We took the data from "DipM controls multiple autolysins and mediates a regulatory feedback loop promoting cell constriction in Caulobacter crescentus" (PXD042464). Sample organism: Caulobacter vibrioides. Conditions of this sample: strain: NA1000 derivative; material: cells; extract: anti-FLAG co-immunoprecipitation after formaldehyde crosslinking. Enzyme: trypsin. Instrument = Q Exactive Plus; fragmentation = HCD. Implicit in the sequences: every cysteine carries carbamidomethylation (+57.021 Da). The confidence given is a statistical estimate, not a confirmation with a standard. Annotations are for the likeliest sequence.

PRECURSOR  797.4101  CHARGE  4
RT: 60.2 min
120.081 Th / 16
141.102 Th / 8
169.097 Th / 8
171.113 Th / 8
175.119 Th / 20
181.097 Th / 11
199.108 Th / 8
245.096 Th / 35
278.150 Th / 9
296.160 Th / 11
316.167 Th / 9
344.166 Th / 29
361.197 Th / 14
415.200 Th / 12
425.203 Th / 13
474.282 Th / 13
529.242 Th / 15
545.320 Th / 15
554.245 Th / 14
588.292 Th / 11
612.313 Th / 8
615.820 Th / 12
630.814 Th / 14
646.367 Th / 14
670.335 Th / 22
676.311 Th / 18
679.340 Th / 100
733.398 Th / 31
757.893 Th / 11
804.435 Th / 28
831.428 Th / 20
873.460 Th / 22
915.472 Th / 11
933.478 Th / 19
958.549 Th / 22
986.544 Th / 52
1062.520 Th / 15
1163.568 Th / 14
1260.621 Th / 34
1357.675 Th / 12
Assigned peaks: {"y12^2": 679.340, "b9": 986.544, "int PM(ox)": 245.096, "y11": 1260.621, "y6": 733.398, "int PM(ox)V": 344.166, "y7": 804.435, "y12-H2O^2": 670.335, "b8": 873.460, "a9": 958.549, "y1": 175.119, "b15^2": 831.428, "y8": 933.478, "int PM(ox)VANF": 676.311, "imm(F)": 120.081, "y4": 545.320, "y9": 1062.520, "int PM(ox)VAN": 529.242, "int PPTEE": 554.245, "y10": 1163.568, "y2": 361.197, "y11^2": 630.814, "y5": 646.367, "int PPTE": 425.203, "y3": 474.282, "y12": 1357.675, "int PM(ox)VA": 415.200, "b11^2": 615.820, "int PPT": 296.160, "b17^2": 915.472, "b14^2": 757.893, "int PT-H2O": 181.097, "b5": 588.292, "int PPT-H2O": 278.150, "int FPA": 316.167, "int VA": 171.113, "int PT": 199.108, "int PA": 169.097, "int PA-CO": 141.102}
Likeliest peptide: RKGMDTLALPM(ox)VANFPAPPTEEASTAIWR
Match probability: 99%
Modified residues: oxidation on M11
Elemental formula: C141H224N38O42S2
From protein: Soluble lytic murein transglycosylase SdpA (sdpA, A0A0H3C7P1)
Position in protein: 277-305
Neutral mass: 3185.611 Da
Order not fixed by the main ion series: R1-D5, T6-A8, P10-M11, V12-N14, P16-A17